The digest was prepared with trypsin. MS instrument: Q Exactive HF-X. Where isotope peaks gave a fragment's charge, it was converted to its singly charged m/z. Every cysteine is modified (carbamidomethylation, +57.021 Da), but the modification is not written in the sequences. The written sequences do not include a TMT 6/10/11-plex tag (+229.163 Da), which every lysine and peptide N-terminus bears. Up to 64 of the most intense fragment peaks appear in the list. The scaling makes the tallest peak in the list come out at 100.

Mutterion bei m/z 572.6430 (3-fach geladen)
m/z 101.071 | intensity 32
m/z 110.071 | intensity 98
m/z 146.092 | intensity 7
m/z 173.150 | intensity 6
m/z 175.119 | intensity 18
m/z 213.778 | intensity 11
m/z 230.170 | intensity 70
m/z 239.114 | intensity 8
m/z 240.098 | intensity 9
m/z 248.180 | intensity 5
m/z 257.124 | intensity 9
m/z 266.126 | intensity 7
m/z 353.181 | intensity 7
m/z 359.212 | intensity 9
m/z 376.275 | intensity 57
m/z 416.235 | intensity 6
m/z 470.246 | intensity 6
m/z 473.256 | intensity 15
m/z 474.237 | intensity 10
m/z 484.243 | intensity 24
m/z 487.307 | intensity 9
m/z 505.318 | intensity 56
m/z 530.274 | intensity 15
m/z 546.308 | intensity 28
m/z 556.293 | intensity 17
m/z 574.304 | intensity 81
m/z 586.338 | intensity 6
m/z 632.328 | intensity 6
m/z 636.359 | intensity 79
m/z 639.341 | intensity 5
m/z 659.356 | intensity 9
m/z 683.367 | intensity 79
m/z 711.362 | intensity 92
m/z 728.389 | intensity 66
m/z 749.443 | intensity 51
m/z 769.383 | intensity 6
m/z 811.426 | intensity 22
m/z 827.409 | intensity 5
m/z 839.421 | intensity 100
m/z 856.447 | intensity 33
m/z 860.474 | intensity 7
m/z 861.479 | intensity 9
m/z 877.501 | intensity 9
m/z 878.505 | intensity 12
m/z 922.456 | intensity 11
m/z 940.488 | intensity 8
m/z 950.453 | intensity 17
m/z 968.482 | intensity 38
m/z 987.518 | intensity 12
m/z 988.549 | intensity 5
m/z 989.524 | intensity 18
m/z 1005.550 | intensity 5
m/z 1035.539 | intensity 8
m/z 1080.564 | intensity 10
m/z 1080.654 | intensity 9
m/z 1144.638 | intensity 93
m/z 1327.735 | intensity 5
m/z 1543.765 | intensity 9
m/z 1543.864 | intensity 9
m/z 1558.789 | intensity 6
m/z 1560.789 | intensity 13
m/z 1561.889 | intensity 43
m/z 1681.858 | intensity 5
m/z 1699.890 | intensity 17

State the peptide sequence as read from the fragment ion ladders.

Taking the precursor at m/z 572.6430 with its charge of 3+, we get a neutral mass of 1714.907 Da.

From the C-terminus, the y series, with water plus one proton (19.018) as its origin:
y1 376.275: +357.257 = K(+229.16)
y2 505.318: +129.043 = E
y3 636.359: +131.041 = M
y4 749.443: +113.084 = L/I
y5 877.501: +128.058 = Q
End of the y ladder to MH+: 838.41 = residues not identified by this step

Here is the b series, read from the N-terminus and starting from a proton (1.007):
b1 359.212: +358.205 = E with the terminal +229.16
b2 416.235: +57.023 = G
b3 473.256: +57.021 = G
b4 574.304: +101.048 = T
b5 711.362: +137.058 = H
b6 839.421: +128.059 = Q
b8 1080.564: +241.143 = a gap, perhaps L/I + Q
How far from the last b ion to MH+ minus water? 617.34 = residues not identified by this step

matched_peptide = EGGTHQQLMEK; calculated_mass = 1714.908 Da. These steps cannot tell L from I.

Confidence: very strong, 99%
Identified fragments: 101.071: imm. Q, 110.071: imm. H, 230.170: intact tag, 239.114: internal TH, 257.124: internal QQ, 266.126: internal HQ, 359.212: b1, 376.275: y1, 416.235: b2, 473.256: b3, 484.243: b7²⁺, 487.307: y2-H2O, 505.318: y2, 546.308: a4, 556.293: b4-H2O, 574.304: b4, 636.359: y3, 683.367: a5, 711.362: b5, 749.443: y4, 811.426: a6, 839.421: b6, 860.474: y5-NH3, 877.501: y5, 950.453: b7-NH3, 1080.564: b8